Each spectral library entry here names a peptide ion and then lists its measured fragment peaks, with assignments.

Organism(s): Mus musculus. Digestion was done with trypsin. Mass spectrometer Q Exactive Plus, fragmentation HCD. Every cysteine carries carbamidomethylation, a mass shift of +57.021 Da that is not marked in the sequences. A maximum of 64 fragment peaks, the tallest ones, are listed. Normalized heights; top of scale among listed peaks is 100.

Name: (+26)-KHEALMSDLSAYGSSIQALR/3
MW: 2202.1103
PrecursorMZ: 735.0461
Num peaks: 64
155.118 3 b1
157.134 4 internal AL-CO
171.077 3
175.119 14 y1
183.113 4 internal LS-H2O
183.149 5
185.128 5 internal AL
187.144 4
199.180 10
201.123 7 internal LS
203.065 3 internal SD
207.113 7 internal AY-CO
213.087 3
215.139 5
219.080 2 internal MS
221.092 4 internal YG
221.128 5
227.176 8
235.108 4 internal AY
249.122 2
288.203 5 y2
298.140 3
310.213 4
334.107 4 internal MSD
359.238 7 y3
469.723 14 b8^2
470.280 2
487.299 18 y4
519.299 2
526.265 4 b9^2
560.776 13 b10-H2O^2
569.784 3 b10^2
596.297 4 b11-H2O^2
600.384 11 y5
605.345 9 b5
621.268 2
687.416 21 y6
774.448 25 y7
813.457 6 y8-H2O
814.447 4 y8-NH3
823.414 4 b7
831.468 100 y8
857.441 3
880.460 21
899.421 3
920.446 4
921.425 3
938.436 23 b8
976.518 4 y9-H2O
977.502 3 y9-NH3
994.528 58 y9
1007.468 4
1009.487 3
1051.524 10 b9
1065.569 20 y10
1078.515 5
1120.549 8 b10-H2O
1127.576 4
1138.559 6 b10
1141.577 6
1152.596 17 y11
1191.576 8 b11-H2O
1209.595 18 b11
1242.621 8
ID confidence: 0.90